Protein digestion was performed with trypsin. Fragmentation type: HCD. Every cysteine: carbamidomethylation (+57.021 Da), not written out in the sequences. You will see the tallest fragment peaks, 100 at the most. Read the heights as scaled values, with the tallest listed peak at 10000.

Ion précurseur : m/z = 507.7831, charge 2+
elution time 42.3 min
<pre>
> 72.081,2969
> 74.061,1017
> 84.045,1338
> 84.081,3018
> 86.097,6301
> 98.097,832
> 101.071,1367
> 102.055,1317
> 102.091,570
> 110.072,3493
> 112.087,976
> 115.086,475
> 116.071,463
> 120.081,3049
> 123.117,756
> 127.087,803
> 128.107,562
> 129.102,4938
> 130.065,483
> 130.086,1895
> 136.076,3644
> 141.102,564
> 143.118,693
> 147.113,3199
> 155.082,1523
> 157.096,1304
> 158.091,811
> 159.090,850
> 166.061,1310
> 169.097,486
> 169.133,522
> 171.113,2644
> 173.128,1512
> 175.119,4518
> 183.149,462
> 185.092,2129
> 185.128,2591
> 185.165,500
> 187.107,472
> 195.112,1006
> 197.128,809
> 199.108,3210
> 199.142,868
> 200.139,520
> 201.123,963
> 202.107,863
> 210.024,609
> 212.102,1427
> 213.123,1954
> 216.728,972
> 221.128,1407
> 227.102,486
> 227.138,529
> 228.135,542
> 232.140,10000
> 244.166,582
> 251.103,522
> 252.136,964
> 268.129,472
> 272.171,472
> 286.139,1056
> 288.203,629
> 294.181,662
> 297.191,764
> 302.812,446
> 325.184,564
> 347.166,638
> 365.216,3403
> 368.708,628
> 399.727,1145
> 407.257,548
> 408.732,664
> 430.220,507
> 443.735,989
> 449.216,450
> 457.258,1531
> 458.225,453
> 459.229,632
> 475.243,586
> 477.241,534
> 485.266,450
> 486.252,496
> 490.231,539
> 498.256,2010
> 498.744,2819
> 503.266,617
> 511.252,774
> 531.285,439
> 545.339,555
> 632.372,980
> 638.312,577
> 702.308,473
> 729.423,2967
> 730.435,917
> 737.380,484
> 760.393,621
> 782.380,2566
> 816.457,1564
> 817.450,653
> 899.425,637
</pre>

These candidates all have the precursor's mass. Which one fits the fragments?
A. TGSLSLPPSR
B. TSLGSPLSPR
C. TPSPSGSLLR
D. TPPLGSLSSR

(C)
Compare the matched b and y ions: 2 for A, 3 for B, 11 for C and 5 for D.

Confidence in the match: firm
Peaks accounted for: a1 at 74.061; Imm-L/I at 86.097; Imm-R-NH3 at 112.087; y1-NH3 at 158.091; a2 at 171.113; y1 at 175.119; b2 at 199.108; b3-H2O at 268.129; b3 at 286.139; y2 at 288.203; y7++ at 365.216; y8-H2O++ at 399.727; y8++ at 408.732; y9++ at 457.258; y5 at 545.339; y6 at 632.372; y7 at 729.423; y8 at 816.457